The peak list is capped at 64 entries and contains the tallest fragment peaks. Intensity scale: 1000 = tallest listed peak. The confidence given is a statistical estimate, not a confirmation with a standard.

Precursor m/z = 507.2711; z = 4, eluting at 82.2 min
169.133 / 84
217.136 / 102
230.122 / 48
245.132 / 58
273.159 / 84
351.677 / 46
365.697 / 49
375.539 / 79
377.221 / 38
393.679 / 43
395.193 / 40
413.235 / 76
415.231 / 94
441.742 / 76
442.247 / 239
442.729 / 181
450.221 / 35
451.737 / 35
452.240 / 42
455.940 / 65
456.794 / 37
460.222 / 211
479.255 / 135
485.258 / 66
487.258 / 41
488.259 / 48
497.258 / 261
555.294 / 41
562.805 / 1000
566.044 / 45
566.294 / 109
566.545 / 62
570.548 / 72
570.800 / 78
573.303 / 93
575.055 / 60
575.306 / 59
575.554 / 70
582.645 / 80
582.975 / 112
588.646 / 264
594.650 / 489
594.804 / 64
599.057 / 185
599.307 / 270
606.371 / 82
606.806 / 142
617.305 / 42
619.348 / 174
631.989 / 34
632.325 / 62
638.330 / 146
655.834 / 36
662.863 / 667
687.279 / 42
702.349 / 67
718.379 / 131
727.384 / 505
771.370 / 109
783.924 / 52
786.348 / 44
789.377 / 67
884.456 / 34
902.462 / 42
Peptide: LMNTLESLLEEHEAIRK
How sure: 99%
Formula: C87H148N24O29S
Calculated mass: 2025.0565 Da
Mass error: -0.6 ppm
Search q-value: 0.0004
Neutral mass: 2025.055 Da
Residues the ladder does not order: N3-T4, L9-E10, H12-K17
Peaks accounted for: [(377.22, "y6^2"), (441.74, "y7^2 +E"), (562.81, "y9^2 +LE"), (375.54, "y9^3"), (619.35, "y10^2 +L"), (413.24, "y10^3"), (662.86, "y11^2 +S"), (442.25, "y11^3"), (727.38, "y12^2 +E"), (485.26, "y12^3"), (783.92, "y13^2 +L"), (594.65, "y15^3 +NT"), (638.33, "y16^3 +M"), (245.13, "b2 +LM"), (460.22, "b4 +NT"), (573.30, "b5 +L"), (702.35, "b6 +E"), (789.38, "b7 +S"), (902.46, "b8 +L"), (497.26, "y8-H2O^2"), (718.38, "y12-H2O^2"), (555.29, "b5-H2O"), (771.37, "b7-H2O"), (884.46, "b8-H2O"), (217.14, "a2")]

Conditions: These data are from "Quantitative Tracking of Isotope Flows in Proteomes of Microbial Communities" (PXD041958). Sample conditions: organism: acid mine drainage microbial community; material: biofilm; time: time point 0; setting: laboratory bioreactor, 40 °C, aerobic. The proteins had been digested by trypsin. Instrument: LTQ Orbitrap Velos, CID.